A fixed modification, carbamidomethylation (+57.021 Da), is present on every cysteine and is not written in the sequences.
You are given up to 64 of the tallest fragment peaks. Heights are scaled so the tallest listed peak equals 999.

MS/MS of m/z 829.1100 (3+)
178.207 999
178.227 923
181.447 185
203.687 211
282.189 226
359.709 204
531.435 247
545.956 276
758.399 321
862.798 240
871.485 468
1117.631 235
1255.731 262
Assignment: LYGK[+114.0429]SPLFGQYFVLENPGTIK - 60%
Annotated peaks: y7 at 758.40, y8 at 871.49, y10 at 1117.63

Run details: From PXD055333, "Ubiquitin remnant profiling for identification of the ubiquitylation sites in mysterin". Organism: Homo sapiens. The sample: strain: HEK293T; material: cells; extract: K-ε-GG ubiquitin remnant peptide enrichment. Digestion was done with trypsin. The fragmentation method was HCD, and the measurements were made on Orbitrap Fusion Lumos.